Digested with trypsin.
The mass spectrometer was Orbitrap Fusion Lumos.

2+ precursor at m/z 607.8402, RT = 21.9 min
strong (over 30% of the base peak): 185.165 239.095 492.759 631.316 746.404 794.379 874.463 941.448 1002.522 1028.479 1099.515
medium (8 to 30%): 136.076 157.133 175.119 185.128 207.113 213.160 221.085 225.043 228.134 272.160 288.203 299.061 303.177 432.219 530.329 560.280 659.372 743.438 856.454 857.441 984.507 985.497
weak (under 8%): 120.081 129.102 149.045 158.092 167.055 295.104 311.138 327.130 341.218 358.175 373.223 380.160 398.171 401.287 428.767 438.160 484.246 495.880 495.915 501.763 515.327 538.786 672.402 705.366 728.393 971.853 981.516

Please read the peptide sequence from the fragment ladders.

The neutral mass calculated from the precursor m/z 607.8402 and charge 2+ is 1213.666 Da.

Here is the y series, read from the C-terminus and starting from water plus a proton (19.018):
y1 175.119: +156.101 = R
y2 288.203: +113.084 = L/I
y3 401.287: +113.084 = L/I
y4 530.329: +129.042 = E
y5 659.372: +129.043 = E
y6 746.404: +87.032 = S
y7 874.463: +128.059 = Q
y8 1002.522: +128.059 = Q
Gap from the last y ion to MH+: 212.15 = a gap (could be L/I + V, in either order)

b series read N-terminus first; origin at a proton (1.007):
b2 213.160: +212.153 = a gap (could be L/I + V, in either order)
b3 341.218: +128.058 = Q

Reading, N- to C-terminus: <gap 212.153>QQSEELLR (unresolved stretches are given as masses). Read L as L or I.

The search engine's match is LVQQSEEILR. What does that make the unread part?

Gap 212.153 -> LV (212.152)
Its calculated mass is 1213.667 Da, and the precursor gives 1213.666.

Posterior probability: 99%
What each peak is: 175.119 -> y1; 288.203 -> y2; 401.287 -> y3; 530.329 -> y4; 659.372 -> y5; 746.404 -> y6; 874.463 -> y7; 1002.522 -> y8; 501.763 -> y8++; 213.160 -> b2; 341.218 -> b3; 158.092 -> y1-NH3; 728.393 -> y6-H2O; 856.454 -> y7-H2O; 857.441 -> y7-NH3; 984.507 -> y8-H2O; 985.497 -> y8-NH3; 492.759 -> y8-H2O++; 185.165 -> a2; 228.134 -> internal VQ
Apparently also in the isolation window: IASFYAQEAGR, 2+, precursor 606.80. Ions: 185.128 -> b2; 272.160 -> b3; 303.177 -> y3; 432.219 -> y4; 560.280 -> y5; 631.316 -> y6; 794.379 -> y7; 941.448 -> y8; 1028.479 -> y9; 1099.515 -> y10